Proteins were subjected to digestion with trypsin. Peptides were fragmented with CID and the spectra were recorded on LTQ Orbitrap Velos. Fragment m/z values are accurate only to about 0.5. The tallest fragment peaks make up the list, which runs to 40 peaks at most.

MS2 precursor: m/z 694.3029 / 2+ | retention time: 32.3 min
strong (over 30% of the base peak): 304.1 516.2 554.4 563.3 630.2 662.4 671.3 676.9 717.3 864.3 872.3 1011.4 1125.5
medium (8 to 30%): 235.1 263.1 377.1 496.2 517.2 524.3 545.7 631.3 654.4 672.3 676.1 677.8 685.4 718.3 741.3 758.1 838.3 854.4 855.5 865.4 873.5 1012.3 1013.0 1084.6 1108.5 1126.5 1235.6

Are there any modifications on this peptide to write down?
Yes. To be listed: oxidation on M5.

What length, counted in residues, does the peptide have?
11 residues.

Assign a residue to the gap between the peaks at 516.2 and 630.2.
The distance between the peaks is 114.0, which fits the residue mass of asparagine (N), 114.0.

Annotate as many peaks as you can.
| m/z | ion |
|---|---|
| 304.1 | y2 |
| 516.2 | y4 |
| 630.2 | y5 |
| 717.3 | y6 |
| 864.3 | y7 |
| 1011.4 | y8 |
| 1125.5 | y9 |
| 563.3 | y9^2+ |
| 263.1 | b2 |
| 377.1 | b3 |
| 524.3 | b4 |
| 671.3 | b5 |
| 872.3 | b7 |
| 741.3 | b6-17 |
| 854.4 | b7-18 |
| 235.1 | a2 |
| 496.2 | a4 |
| 685.4 | p-18^2+ |
| 517.2 | y4 M+1 |
| 631.3 | y5 M+1 |
| 672.3 | b5 M+1 |
| 718.3 | y6 M+1 |
| 865.4 | y7 M+1 |
| 1012.3 | y8 M+1 |
| 1126.5 | y9 M+1 |

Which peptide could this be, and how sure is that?
YVNFM[Oxidation]SNPDER 99%

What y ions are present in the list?
y2, y4, y5, y6, y7, y8 and y9.